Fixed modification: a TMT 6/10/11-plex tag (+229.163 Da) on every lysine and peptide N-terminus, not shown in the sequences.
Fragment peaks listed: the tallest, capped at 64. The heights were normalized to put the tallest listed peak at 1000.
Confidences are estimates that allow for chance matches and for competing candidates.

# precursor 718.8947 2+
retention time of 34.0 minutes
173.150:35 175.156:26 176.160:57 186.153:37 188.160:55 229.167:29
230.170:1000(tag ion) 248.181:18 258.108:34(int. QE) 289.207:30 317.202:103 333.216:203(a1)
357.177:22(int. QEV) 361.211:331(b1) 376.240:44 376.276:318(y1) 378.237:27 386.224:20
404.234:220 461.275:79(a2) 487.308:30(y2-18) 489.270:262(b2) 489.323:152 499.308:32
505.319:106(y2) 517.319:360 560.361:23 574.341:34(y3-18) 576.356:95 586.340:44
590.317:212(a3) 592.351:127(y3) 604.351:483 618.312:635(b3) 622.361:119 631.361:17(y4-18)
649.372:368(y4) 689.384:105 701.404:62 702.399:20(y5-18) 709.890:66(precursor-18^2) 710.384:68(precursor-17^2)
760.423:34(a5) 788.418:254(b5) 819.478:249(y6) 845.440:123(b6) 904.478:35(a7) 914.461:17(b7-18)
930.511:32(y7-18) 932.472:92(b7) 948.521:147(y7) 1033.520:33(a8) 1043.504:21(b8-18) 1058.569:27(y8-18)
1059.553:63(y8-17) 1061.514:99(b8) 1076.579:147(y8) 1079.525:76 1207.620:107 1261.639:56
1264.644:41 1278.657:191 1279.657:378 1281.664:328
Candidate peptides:
1) MQEVAGSEK (99%)
Modifications: only the fixed ones
Formula: C55[13C]8H107N13[15N]2O20S
Calculated mass: 1435.7747 Da
Precursor mass error: +0.1 ppm
Matched intensity: 61%
Cleavages seen: 7 of 8
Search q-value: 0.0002

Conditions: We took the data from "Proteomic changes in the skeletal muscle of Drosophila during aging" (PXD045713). Sample: Drosophila melanogaster. Sample details: run type: fraction series; strain: w1118; material: thorax (skeletal muscle), male; mixed conditions: age 1 week and 8 weeks; fraction: 11. The protease here was trypsin. The fragmentation method was HCD, and the measurements were made on Orbitrap Fusion.